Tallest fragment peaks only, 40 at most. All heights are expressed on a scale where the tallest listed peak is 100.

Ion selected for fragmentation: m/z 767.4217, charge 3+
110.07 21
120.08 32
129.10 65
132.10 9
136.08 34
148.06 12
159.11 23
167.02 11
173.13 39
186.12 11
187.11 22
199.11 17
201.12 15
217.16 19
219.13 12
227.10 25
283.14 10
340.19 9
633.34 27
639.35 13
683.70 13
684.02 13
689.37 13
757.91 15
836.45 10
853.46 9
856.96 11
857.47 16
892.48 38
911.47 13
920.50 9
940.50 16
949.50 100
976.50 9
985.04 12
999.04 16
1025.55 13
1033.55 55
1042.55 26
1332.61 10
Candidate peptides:
* PELNGKLTGMAFRVPTANVSVV: 90%
Theoretical neutral mass: 2299.2358 Da
Error: +3.2 ppm
Intensity explained: 56%
Bond coverage: 9 of 21
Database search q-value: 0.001
Protein's organism: Homo sapiens
Observed mass: 2299.243 Da
Interpreted peaks: 120.08 = imm. F, 159.11 = int VS-CO, 186.12 = int GK, 187.11 = int VS, 199.11 = a2, 217.16 = y2, 227.10 = b2, 340.19 = b3, 639.35 = b6, 757.91 = b14++, 836.45 = b8-NH3, 856.96 = b16++, 857.47 = b16++ isotope, 892.48 = b17++, 940.50 = b18-H2O++, 949.50 = b18++, 999.04 = b19++, 1033.55 = b20-H2O++, 1042.55 = b20++

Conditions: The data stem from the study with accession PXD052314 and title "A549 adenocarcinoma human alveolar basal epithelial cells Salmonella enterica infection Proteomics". Organisms in this study: Escherichia coli and Homo sapiens. Sample details: strain: A549; material: cells. Sample preparation did not include digestion with a protease. For these measurements the instrument was Orbitrap Exploris 480 and fragmentation was done by HCD.